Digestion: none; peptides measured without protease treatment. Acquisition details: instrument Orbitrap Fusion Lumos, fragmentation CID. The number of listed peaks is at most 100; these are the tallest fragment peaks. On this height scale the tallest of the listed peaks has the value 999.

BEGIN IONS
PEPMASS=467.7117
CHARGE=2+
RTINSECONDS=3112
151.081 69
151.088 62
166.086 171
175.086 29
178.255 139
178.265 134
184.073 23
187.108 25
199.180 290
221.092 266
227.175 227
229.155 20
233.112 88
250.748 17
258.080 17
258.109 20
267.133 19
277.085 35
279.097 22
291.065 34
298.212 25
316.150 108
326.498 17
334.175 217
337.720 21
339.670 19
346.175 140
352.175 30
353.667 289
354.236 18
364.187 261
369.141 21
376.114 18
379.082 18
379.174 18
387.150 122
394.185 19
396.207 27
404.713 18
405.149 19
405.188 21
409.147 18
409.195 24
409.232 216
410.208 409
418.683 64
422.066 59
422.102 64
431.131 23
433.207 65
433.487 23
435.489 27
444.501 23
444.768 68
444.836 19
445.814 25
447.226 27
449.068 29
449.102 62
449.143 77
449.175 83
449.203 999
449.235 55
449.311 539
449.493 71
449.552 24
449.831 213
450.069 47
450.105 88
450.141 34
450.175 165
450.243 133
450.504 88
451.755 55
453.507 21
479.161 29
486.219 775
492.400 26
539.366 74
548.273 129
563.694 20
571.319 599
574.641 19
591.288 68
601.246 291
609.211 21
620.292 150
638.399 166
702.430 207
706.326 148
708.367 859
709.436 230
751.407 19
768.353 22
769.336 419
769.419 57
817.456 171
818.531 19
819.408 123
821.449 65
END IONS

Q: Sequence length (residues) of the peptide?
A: 9 residues in total.

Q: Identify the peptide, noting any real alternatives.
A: AEGEVDPAF (0.99)

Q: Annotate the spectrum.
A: y4 = 449.203, b5 = 486.219, b8 = 769.336, b6 = 601.246, y3 = 334.175, y1 = 166.086, y5 = 548.273, b4 = 387.150, b4-H2O = 369.141, b3 = 258.109

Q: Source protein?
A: Alpha-1,3-mannosyl-glycoprotein 4-beta-N-acetylglucosaminyltransferase B (MGAT4B, Q9UQ53), residues 511 to 519.